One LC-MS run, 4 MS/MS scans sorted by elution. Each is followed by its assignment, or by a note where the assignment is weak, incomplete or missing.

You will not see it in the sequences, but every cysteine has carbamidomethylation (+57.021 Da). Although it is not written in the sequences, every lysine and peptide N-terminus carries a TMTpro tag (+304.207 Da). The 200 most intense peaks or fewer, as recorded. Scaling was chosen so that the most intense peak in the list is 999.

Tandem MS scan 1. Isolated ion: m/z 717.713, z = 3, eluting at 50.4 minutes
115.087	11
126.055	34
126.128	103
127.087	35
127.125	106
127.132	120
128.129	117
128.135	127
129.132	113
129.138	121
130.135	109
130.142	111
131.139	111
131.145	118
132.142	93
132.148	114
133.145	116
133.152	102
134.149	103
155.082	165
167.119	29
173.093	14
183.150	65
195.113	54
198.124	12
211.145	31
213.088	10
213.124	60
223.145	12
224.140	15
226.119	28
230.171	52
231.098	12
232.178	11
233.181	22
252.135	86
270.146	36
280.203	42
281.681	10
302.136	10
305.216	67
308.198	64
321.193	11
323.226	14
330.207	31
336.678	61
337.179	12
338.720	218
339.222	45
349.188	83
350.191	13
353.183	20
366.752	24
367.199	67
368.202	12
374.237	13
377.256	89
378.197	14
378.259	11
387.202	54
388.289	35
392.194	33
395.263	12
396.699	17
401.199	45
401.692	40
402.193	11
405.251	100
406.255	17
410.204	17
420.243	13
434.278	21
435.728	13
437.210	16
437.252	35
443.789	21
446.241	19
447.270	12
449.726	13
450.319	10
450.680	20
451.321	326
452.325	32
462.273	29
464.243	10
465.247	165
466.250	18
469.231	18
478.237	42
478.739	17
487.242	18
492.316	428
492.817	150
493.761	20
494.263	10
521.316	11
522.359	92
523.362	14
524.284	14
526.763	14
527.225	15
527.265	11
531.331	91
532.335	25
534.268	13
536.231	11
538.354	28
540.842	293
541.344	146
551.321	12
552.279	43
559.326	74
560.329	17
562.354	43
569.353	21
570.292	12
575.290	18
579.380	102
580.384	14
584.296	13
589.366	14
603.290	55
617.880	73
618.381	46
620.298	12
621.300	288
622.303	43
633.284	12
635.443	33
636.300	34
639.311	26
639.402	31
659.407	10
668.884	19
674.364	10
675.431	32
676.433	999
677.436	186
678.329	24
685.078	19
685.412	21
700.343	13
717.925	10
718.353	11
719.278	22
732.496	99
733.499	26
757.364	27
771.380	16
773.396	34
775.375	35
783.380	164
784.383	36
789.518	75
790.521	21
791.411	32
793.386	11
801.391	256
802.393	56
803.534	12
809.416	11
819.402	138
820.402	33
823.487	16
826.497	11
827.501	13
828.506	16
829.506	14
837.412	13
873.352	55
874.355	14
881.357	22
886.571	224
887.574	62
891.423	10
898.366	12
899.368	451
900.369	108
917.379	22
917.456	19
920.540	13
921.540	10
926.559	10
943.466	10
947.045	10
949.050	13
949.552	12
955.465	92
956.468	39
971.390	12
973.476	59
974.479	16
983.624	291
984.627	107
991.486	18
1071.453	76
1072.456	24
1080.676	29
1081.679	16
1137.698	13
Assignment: CSS(ph)PTPGPPPLPQK (85%) / CSSPT(ph)PGPPPLPQK (10%)
Calculated mass: 2150.1092 Da; Matched intensity: 72%; Bond coverage: 11 of 13; Residues whose order the peaks leave open: S3-T5
Peak identities, taking the likeliest candidate: 126.128 (reporter ion) | 127.087 (int(PG-CO)) | 127.125 (reporter ion) | 127.132 (reporter ion) | 128.129 (reporter ion) | 128.135 (reporter ion) | 129.132 (reporter ion) | 129.138 (reporter ion) | 130.135 (reporter ion) | 130.142 (reporter ion) | 131.139 (reporter ion) | 131.145 (reporter ion) | 132.142 (reporter ion) | 132.148 (reporter ion) | 133.145 (reporter ion) | 133.152 (reporter ion) | 134.149 (reporter ion) | 155.082 (int(PG)) | 167.119 (int(PP-CO)) | 183.150 (int(PL-CO)) | 195.113 (int(PP)) | 198.124 (int(PQ-CO)) | 211.145 (int(PL)) | 226.119 (int(PQ)) | 252.135 (int(PGP)) | 281.681 (y2-NH3²⁺) | 305.216 (cleaved tag) | 308.198 (int(PPL)) | 330.207 (y3-NH3²⁺) | 338.720 (y3²⁺) | 339.222 (y3²⁺ 13C) | 349.188 (int(PGPP)) | 350.191 (int(PGPP) 13C) | 353.183 (int(PTPG)) | 395.263 (y4²⁺) | 405.251 (int(PPPL)) | 406.255 (int(PPPL) 13C) | 437.252 (a1) | 443.789 (y5²⁺) | 446.241 (int(PGPPP)) | 451.321 (y1) | 452.325 (y1 13C) | 465.247 (b1) | 466.250 (b1 13C) | 492.316 (y6²⁺) | 492.817 (y6²⁺ 13C) | 524.284 (a2) | 534.268 (b2-H2O) | 540.842 (y7²⁺) | 541.344 (y7²⁺ 13C) | 552.279 (b2) | 559.326 (int(PGPPPL)) | 560.329 (int(PGPPPL) 13C) | 562.354 (y2-NH3) | 569.353 (y8²⁺) | 579.380 (y2) | 580.384 (y2 13C) | 617.880 (y9²⁺) | 618.381 (y9²⁺ 13C) | 621.300 (b3-H3PO4) | 622.303 (b3-H3PO4 13C) | 659.407 (y3-NH3) | 676.433 (y3) | 677.436 (y3 13C) | 789.518 (y4) | 790.521 (y4 13C) | 819.402 (b5-H3PO4) | 820.402 (b5-H3PO4 13C) | 886.571 (y5) | 887.574 (y5 13C) | 899.368 (b5-H2O) | 900.369 (b5-H2O 13C) | 917.379 (b5) | 973.476 (b7-H3PO4) | 974.479 (b7-H3PO4 13C) | 983.624 (y6) | 984.627 (y6 13C) | 1071.453 (b7) | 1072.456 (b7 13C) | 1080.676 (y7) | 1081.679 (y7 13C) | 1137.698 (y8)

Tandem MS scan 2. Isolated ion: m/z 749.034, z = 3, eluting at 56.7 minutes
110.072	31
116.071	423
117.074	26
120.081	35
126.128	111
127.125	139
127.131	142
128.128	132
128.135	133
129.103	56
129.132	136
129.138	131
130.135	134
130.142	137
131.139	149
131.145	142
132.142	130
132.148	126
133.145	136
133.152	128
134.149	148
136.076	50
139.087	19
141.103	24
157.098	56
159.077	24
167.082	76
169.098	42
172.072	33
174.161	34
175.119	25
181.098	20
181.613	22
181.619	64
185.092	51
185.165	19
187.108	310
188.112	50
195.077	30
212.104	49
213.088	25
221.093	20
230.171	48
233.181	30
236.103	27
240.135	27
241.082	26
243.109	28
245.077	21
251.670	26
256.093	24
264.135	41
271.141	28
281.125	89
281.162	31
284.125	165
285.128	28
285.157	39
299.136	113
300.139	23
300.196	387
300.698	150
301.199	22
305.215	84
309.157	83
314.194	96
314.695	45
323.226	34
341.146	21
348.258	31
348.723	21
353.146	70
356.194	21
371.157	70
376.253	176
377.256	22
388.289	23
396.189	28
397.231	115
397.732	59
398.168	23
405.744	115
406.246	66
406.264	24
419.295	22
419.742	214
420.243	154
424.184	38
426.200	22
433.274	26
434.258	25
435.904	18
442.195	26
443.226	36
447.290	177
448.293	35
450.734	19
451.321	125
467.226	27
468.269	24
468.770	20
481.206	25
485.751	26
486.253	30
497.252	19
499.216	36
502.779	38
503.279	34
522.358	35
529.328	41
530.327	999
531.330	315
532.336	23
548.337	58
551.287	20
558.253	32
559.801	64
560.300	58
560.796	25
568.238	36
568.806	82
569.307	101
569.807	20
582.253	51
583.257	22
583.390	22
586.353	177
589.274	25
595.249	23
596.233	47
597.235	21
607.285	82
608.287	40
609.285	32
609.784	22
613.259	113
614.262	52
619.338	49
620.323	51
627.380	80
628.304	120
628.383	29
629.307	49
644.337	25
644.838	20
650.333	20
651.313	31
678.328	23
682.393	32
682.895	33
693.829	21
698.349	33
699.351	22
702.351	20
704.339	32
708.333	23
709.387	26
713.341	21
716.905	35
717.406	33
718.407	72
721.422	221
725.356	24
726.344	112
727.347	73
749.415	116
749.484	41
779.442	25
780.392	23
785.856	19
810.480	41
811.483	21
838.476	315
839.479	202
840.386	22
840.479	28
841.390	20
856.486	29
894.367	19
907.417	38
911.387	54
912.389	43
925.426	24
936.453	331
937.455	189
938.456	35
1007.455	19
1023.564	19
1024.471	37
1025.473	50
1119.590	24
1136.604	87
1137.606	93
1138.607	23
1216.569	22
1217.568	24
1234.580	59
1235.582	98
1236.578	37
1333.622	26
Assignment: AAT(ph)PPNPSNPADSAGNLVAP (90%)
Calculated mass: 2244.0748 Da; Matched intensity: 55%; Bond coverage: 8 of 19; Residues whose order the peaks leave open: P5-N6, P7-N9, P10-V18
Peak identities: 116.071 (y1) | 117.074 (y1 13C) | 126.128 (reporter ion) | 127.125 (reporter ion) | 127.131 (reporter ion) | 128.128 (reporter ion) | 128.135 (reporter ion) | 129.132 (reporter ion) | 129.138 (reporter ion) | 130.135 (reporter ion) | 130.142 (reporter ion) | 131.139 (reporter ion) | 131.145 (reporter ion) | 132.142 (reporter ion) | 132.148 (reporter ion) | 133.145 (reporter ion) | 133.152 (reporter ion) | 134.149 (reporter ion) | 169.098 (y2-H2O) | 187.108 (y2) | 188.112 (y2 13C) | 243.109 (int(AGN)) | 281.125 (int(NPS-H2O)) | 284.125 (int(PAD)) | 285.128 (int(PAD) 13C) | 285.157 (int(GNL)) | 299.136 (int(NPS)) | 300.139 (int(NPS) 13C) | 305.215 (cleaved tag) | 309.157 (int(PPN)) | 348.258 (a1) | 356.194 (int(AGNL)) | 371.157 (int(PADS)) | 376.253 (b1) | 377.256 (b1 13C) | 396.189 (int(PNPS)) | 398.168 (int(NPAD)) | 419.295 (a2) | 442.195 (int(PADSA)) | 447.290 (b2) | 448.293 (b2 13C) | 467.226 (int(PSNPA)) | 499.216 (int(PADSAG)) | 530.327 (b3-H3PO4) | 531.330 (b3-H3PO4 13C) | 532.336 (b3-H3PO4 13C2) | 582.253 (int(PSNPAD)) | 583.257 (int(PSNPAD) 13C) | 607.285 (int(PPNPSN)) | 608.287 (int(PPNPSN) 13C) | 609.285 (int(PPNPSN) 13C2) | 627.380 (b4-H3PO4) | 628.304 (b3) | 628.383 (b4-H3PO4 13C) | 629.307 (b3 13C) | 725.356 (b4) | 838.476 (b6-H3PO4) | 839.479 (b6-H3PO4 13C) | 840.479 (b6-H3PO4 13C2) | 936.453 (b6) | 937.455 (b6 13C) | 938.456 (b6 13C2) | 1136.604 (b9-H3PO4) | 1137.606 (b9-H3PO4 13C) | 1138.607 (b9-H3PO4 13C2) | 1216.569 (b9-H2O) | 1217.568 (b9-H2O 13C) | 1234.580 (b9)

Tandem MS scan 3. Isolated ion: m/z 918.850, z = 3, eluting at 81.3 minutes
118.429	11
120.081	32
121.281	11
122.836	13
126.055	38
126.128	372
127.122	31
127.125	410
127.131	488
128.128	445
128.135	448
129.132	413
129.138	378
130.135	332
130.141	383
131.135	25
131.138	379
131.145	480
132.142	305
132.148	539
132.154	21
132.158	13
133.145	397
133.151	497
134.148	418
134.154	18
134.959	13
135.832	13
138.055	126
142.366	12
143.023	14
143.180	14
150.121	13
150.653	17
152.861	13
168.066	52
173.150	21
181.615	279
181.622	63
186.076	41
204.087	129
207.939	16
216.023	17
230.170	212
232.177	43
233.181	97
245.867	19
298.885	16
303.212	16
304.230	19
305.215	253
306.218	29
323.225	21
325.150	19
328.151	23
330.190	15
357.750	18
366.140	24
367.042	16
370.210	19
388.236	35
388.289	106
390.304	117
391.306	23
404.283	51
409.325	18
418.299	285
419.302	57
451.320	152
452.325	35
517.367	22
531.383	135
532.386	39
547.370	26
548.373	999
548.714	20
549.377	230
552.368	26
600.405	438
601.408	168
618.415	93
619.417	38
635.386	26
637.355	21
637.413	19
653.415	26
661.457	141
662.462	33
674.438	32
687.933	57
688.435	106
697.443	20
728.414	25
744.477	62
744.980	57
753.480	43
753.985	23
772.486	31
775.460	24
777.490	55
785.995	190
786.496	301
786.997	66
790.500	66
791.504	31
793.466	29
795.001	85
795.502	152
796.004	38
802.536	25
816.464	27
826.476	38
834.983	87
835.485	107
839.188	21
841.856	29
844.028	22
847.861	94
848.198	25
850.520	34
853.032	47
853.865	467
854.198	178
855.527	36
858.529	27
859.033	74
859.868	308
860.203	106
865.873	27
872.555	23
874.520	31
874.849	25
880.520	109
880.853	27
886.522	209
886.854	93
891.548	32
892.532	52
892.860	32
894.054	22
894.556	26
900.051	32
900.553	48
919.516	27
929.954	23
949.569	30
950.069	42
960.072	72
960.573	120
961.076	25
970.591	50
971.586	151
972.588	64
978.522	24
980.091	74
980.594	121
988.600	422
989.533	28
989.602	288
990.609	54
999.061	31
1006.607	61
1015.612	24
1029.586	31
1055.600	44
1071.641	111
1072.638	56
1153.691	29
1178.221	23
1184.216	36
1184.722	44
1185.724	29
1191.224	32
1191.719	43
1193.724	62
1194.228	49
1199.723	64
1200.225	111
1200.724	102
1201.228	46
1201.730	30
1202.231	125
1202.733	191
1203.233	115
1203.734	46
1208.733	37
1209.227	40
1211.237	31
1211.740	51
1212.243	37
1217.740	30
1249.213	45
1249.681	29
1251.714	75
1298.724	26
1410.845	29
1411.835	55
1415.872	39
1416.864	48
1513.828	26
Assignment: LLS(ph)PGTSKIT(ph)PTELPK (80%) / LLSPGTS(ph)KIT(ph)PTELPK (10%) / LLSPGT(ph)SKIT(ph)PTELPK (5%)
Peak identities, taking the likeliest candidate: 126.128 (reporter ion) | 127.122 (reporter ion) | 127.125 (reporter ion) | 127.131 (reporter ion) | 128.128 (reporter ion) | 128.135 (reporter ion) | 129.132 (reporter ion) | 129.138 (reporter ion) | 130.135 (reporter ion) | 130.141 (reporter ion) | 131.135 (reporter ion) | 131.138 (reporter ion) | 131.145 (reporter ion) | 132.142 (reporter ion) | 132.148 (reporter ion) | 132.154 (reporter ion) | 133.145 (reporter ion) | 133.151 (reporter ion) | 134.148 (reporter ion) | 134.154 (reporter ion) | 305.215 (cleaved tag) | 306.218 (cleaved tag 13C) | 328.151 (int(PTE)) | 390.304 (a1) | 391.306 (a1 13C) | 418.299 (b1) | 419.302 (b1 13C) | 451.320 (y1) | 452.325 (y1 13C) | 531.383 (b2) | 532.386 (b2 13C) | 548.373 (y2) | 549.377 (y2 13C) | 600.405 (b3-H3PO4) | 601.408 (b3-H3PO4 13C) | 661.457 (y3) | 662.462 (y3 13C) | 687.933 (b8-H3PO4²⁺) | 728.414 (b8-NH3²⁺) | 744.477 (b9-H3PO4²⁺) | 744.980 (b9-H3PO4²⁺ 13C) | 772.486 (y4-H2O) | 775.460 (int(PGTSK)) | 790.500 (y4) | 791.504 (y4 13C) | 793.466 (b9²⁺) | 834.983 (b10-H3PO4²⁺) | 835.485 (b10-H3PO4²⁺ 13C) | 855.527 (b6-H3PO4) | 874.520 (y5-NH3) | 891.548 (y5) | 970.591 (y6-H2O) | 980.091 (y13-H3PO4²⁺) | 980.594 (y13-H3PO4²⁺ 13C) | 988.600 (y6) | 989.602 (y6 13C) | 990.609 (y6 13C2) | 1071.641 (y7-H3PO4) | 1072.638 (y7-H3PO4 13C)

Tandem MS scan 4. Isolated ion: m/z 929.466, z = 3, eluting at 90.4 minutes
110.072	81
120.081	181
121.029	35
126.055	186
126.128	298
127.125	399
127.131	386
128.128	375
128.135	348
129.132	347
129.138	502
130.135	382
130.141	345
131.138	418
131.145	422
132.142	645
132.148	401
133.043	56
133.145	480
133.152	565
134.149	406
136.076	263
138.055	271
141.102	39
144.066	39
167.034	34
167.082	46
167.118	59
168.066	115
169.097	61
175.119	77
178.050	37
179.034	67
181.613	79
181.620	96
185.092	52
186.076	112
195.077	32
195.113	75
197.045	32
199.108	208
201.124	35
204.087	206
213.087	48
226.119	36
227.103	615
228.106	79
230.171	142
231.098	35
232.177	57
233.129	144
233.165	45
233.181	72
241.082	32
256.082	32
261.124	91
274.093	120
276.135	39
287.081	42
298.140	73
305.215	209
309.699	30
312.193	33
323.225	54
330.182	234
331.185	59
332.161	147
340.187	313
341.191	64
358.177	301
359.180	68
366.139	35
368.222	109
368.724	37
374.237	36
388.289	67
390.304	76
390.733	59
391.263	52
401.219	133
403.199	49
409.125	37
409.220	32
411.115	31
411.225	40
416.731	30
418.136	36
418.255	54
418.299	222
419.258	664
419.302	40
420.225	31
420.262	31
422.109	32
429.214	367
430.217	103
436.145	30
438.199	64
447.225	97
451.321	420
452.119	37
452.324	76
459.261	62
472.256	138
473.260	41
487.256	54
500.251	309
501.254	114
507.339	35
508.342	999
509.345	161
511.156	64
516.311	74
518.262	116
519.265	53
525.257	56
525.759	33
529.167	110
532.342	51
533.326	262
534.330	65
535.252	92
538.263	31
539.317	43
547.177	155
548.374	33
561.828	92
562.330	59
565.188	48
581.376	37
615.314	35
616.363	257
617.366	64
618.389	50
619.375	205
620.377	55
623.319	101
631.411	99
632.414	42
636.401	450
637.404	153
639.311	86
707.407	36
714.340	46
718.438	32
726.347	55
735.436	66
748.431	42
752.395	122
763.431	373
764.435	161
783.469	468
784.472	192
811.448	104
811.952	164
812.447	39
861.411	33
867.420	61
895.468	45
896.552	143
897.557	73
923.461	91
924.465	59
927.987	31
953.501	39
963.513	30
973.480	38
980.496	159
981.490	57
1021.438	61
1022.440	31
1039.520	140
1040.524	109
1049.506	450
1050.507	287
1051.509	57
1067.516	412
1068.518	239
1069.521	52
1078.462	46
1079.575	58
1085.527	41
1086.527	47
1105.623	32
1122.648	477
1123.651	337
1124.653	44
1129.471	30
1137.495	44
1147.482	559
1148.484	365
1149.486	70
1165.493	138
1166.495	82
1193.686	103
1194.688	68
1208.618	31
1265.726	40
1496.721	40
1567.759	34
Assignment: LDT(ph)FCGSPPYAAPELFQGK (99%)
Calculated mass: 2785.3684 Da; Matched intensity: 71%; Bond coverage: 14 of 18; Residues whose order the peaks leave open: P8-A11, P13-E14
Peak identities: 120.081 (Imm-F) | 126.128 (reporter ion) | 127.125 (reporter ion) | 127.131 (reporter ion) | 128.128 (reporter ion) | 128.135 (reporter ion) | 129.132 (reporter ion) | 129.138 (reporter ion) | 130.135 (reporter ion) | 130.141 (reporter ion) | 131.138 (reporter ion) | 131.145 (reporter ion) | 132.142 (reporter ion) | 132.148 (reporter ion) | 133.043 (Imm-C(cam)) | 133.145 (reporter ion) | 133.152 (reporter ion) | 134.149 (reporter ion) | 136.076 (Imm-Y) | 141.102 (int(AP-CO)) | 167.082 (int(SP-H2O)) | 167.118 (int(PP-CO)) | 169.097 (int(AP)) | 185.092 (int(SP)) | 195.113 (int(PP)) | 199.108 (int(PE-CO)) | 227.103 (int(PE)) | 228.106 (int(PE) 13C) | 233.129 (int(PY-CO)) | 261.124 (int(PY)) | 276.135 (int(FQ)) | 298.140 (int(APE)) | 305.215 (cleaved tag) | 332.161 (int(PYA)) | 340.187 (int(PEL)) | 341.191 (int(PEL) 13C) | 358.177 (int(PPY)) | 359.180 (int(PPY) 13C) | 390.304 (a1) | 403.199 (int(PYAA)) | 411.225 (int(APEL)) | 418.299 (b1) | 419.302 (b1 13C) | 429.214 (int(PPYA)) | 430.217 (int(PPYA) 13C) | 451.321 (y1) | 452.324 (y1 13C) | 487.256 (int(PELF)) | 500.251 (int(PPYAA)) | 501.254 (int(PPYAA) 13C) | 508.342 (y2) | 509.345 (y2 13C) | 518.262 (int(ELFQ)) | 519.265 (int(ELFQ) 13C) | 533.326 (b2) | 534.330 (b2 13C) | 561.828 (y7²⁺) | 562.330 (y7²⁺ 13C) | 615.314 (int(PELFQ)) | 616.363 (b3-H3PO4) | 617.366 (b3-H3PO4 13C) | 618.389 (y3-H2O) | 619.375 (y3-NH3) | 620.377 (y3-NH3 13C) | 636.401 (y3) | 637.404 (y3 13C) | 714.340 (b3) | 763.431 (b4-H3PO4) | 764.435 (b4-H3PO4 13C) | 783.469 (y4) | 784.472 (y4 13C) | 811.448 (y12²⁺) | 811.952 (y12²⁺ 13C) | 812.447 (y12²⁺ 13C2) | 861.411 (b4) | 896.552 (y5) | 897.557 (y5 13C) | 923.461 (precursor-H2O³⁺) | 1021.438 (b5) | 1022.440 (b5 13C) | 1067.516 (b7-H3PO4) | 1068.518 (b7-H3PO4 13C) | 1069.521 (b7-H3PO4 13C2) | 1078.462 (b6) | 1105.623 (y7-NH3) | 1122.648 (y7) | 1123.651 (y7 13C) | 1124.653 (y7 13C2) | 1137.495 (a7) | 1147.482 (b7-H2O) | 1148.484 (b7-H2O 13C) | 1149.486 (b7-H2O 13C2) | 1165.493 (b7) | 1166.495 (b7 13C) | 1193.686 (y8) | 1194.688 (y8 13C)

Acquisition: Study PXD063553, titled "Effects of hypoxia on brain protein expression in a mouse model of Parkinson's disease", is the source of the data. The sample originates from Mus musculus. Substantia nigra lysed in urea/SDS EPPS buffer, reduced, alkylated, SP3 cleanup, Lys-C/trypsin digestion, TMTpro labelling and pooling; Fe-NTA phosphopeptide enrichment, flow-through for total proteome with basic reversed-phase fractionation; Orbitrap Fusion Lumos/Eclipse LC-MS/MS. Recorded for this sample: strain: C57BL/6J; material: substantia nigra; extract: phosphopeptide enrichment (Fe-NTA); method: TMTpro multiplex, Orbitrap LC-MS/MS; mixed conditions: alpha-synuclein monomer or preformed fibril injection, normoxia (21% oxygen) or hypoxia (11% oxygen). Digestion protease: trypsin. Fragmentation method: HCD.